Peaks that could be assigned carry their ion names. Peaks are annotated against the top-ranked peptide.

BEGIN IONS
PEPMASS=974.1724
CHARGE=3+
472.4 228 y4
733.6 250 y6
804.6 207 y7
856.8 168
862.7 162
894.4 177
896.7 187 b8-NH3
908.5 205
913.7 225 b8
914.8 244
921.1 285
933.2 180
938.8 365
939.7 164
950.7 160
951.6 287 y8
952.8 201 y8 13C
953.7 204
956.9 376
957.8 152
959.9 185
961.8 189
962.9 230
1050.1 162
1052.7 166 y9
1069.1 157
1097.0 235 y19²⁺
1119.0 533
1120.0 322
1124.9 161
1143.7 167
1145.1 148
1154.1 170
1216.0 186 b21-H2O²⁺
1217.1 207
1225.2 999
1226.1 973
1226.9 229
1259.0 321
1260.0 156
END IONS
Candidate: QYLPLLGQPIALYSFYTFANM[+15.9949]PEVK with an M+1 precursor
Certainty: 75%
Competing matches: QYLPLLGQ[+0.9840]PIALYSFYTFANM[+15.9949]PEVK - 10%
Protein's organism: Selaginella moellendorffii

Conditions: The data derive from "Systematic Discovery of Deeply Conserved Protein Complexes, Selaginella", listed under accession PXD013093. Taxonomy: Selaginella moellendorffii. Recorded for this sample: run type: fraction series; material: green tissue; extract: native protein extract, size exclusion chromatography; fraction: SEC fraction 26. Digestion was done with trypsin. Measurements were performed with Orbitrap Fusion Lumos as the instrument. Fragments were measured at unit resolution, so match them within 0.5 m/z.